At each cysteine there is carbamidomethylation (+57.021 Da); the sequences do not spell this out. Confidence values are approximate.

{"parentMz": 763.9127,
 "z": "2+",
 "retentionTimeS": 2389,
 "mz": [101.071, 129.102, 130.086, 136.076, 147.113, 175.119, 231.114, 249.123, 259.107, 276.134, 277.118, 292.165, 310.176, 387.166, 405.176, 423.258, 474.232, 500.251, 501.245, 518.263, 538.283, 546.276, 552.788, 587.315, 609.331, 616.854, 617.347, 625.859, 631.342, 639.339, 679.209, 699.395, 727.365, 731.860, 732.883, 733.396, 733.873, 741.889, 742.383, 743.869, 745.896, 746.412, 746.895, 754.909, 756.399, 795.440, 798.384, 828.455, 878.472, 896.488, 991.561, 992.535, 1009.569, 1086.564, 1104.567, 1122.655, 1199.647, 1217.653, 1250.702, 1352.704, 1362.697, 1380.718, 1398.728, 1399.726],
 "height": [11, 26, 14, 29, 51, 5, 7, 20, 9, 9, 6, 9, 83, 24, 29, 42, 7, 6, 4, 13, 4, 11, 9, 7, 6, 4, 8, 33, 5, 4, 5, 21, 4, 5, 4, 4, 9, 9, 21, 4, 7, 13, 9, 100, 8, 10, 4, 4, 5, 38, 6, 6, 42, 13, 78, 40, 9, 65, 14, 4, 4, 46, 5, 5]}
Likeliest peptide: EFQLLTRTDIYK [confident, 99%]
Mods: none
Elemental formula: C70H111N17O21
Precursor neutral mass: 1525.811 Da
Fragment assignments: imm Q 101.071, y1-H2O 129.102, y1-NH3 130.086, imm Y 136.076, y1 147.113, a2 249.123, b2-H2O 259.107, internal FQ 276.134, b2 277.118, y2-H2O 292.165, y2 310.176, b3-H2O 387.166, b3 405.176, y3 423.258, internal TRTD 474.232, b4-H2O 500.251, b4 518.263, y4 538.283, b9++ 552.788, b10++ 609.331, y10-H2O++ 616.854, y10-NH3++ 617.347, y10++ 625.859, b5 631.342, y5 639.339, y11++ 699.395, parent-H2O++ 754.909, y6 795.440, y7-H2O 878.472, y7 896.488, y8-H2O 991.561, y8-NH3 992.535, y8 1009.569, b9-H2O 1086.564, b9 1104.567, y9 1122.655, b10-H2O 1199.647, b10 1217.653, y10 1250.702, b11-H2O 1362.697, b11 1380.718

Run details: Recorded for this sample: run type: standard. Spectra were acquired by HCD fragmentation. The sample consists of synthetic peptides.